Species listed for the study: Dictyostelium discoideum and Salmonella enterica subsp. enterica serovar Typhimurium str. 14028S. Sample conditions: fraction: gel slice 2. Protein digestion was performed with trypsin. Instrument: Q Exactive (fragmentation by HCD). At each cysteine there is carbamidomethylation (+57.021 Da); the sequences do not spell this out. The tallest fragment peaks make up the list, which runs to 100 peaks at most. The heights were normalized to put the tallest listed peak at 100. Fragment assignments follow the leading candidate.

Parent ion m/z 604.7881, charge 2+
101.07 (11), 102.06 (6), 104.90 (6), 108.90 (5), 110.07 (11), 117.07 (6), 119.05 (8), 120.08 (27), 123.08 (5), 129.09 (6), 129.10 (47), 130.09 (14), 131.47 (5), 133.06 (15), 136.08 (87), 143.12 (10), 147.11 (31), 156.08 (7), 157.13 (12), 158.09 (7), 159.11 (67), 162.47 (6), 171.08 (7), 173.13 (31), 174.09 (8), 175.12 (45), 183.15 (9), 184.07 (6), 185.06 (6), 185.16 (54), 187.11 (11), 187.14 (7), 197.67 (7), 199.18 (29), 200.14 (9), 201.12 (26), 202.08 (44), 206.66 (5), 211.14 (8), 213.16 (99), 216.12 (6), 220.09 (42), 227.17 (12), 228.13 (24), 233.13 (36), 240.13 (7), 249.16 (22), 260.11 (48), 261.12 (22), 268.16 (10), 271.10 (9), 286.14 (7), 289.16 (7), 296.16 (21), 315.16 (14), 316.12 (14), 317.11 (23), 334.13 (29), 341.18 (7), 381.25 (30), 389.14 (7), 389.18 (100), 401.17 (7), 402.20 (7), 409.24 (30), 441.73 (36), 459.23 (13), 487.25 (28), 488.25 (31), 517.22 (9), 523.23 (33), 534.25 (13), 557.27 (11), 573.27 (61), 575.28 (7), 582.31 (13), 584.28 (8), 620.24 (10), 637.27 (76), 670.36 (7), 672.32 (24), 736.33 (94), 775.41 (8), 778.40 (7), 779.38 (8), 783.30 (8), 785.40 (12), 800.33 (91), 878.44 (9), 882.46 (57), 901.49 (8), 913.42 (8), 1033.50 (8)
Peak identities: immonium Q (101.07), immonium Y (136.08), y(1)-NH3+ (158.09), y(1)+ (175.12), a(3)+ (268.16), y(2)+ (289.16), b(3)+ (296.16), a(4)+ (381.25), b(4)+ (409.24), y(4)-CH4SO+ (459.23), y(4)+ (523.23), y(5)-CH4SO+ (573.27), y(5)-NH3+ (620.24), y(5)+ (637.27), y(6)-CH4SO+ (736.33), y(6)-NH3+ (783.30), y(6)+ (800.33), y(7)+ (913.42)
Candidates:
#1 [Gln->pyro-Glu]-QALLYNSM[Oxidation]NR | firm, 99%
Elemental formula: C51H81N15O17S; Theoretical neutral mass: 1207.5656 Da; Error: -3.2 ppm; Share of listed intensity explained: 31%; Species: Dictyostelium discoideum; Neutral mass: 1207.562 Da; Residues whose order the peaks leave open: Q1-L3, S7-M8